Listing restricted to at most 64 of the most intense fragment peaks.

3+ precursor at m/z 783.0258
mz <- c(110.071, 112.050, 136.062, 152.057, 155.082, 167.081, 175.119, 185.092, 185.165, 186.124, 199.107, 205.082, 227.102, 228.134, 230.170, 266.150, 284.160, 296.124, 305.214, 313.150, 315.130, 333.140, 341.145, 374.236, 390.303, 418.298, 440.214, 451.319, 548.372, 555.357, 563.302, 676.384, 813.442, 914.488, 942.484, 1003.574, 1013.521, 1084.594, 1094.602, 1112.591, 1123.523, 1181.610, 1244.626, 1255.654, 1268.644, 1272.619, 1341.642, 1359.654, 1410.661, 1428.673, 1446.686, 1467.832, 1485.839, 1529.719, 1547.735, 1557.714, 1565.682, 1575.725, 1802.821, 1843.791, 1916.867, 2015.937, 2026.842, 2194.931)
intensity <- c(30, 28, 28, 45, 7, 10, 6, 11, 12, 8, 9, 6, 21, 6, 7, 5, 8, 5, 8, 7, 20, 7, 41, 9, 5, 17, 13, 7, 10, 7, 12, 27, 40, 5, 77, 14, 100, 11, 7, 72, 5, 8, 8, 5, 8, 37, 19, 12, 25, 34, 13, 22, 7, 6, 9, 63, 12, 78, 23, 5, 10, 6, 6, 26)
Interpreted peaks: y2 205.082 | y3 333.140 | b2 563.302 | b3 676.384 | b4 813.442 | b5 942.484 | b6 1013.521 | b7 1112.591 | b8 1272.619 | b9 1359.654 | b10 1446.686 | b11 1575.725 | y3-18 315.130 | b9-18 1341.642 | b10-18 1428.673 | b11-18 1557.714 | a5 914.488 | a7 1084.594 | a8 1244.626 | a11 1547.735 | internal EP-28 199.107 | internal EP 227.102 | internal VQ 228.134 | internal PEN 341.145 | internal PENV 440.214 | H immonium 110.071 | cleaved tag 305.214
Proposed sequence: (tmtpro)-EEIHEAVC(cam)SSEPENVQAD [very strong]
Formula: C90[13C]7H152N24[15N]2O39S
Monoisotopic mass: 2346.0606 Da
Cleavages seen: 12 of 17
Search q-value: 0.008
Taxon: Rattus norvegicus
Cleavage: one end was not made by the enzyme
Order not fixed by the main ion series: E1-E2, P12-V15, A17-D18

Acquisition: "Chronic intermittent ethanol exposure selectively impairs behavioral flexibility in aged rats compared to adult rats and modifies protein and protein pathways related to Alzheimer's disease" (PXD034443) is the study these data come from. The origin of the sample is Rattus norvegicus. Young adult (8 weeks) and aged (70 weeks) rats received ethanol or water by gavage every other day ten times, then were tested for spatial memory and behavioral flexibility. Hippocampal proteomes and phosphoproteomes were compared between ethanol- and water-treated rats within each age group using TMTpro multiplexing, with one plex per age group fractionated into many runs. Digestion enzyme: trypsin. Instrument used: Q Exactive HF.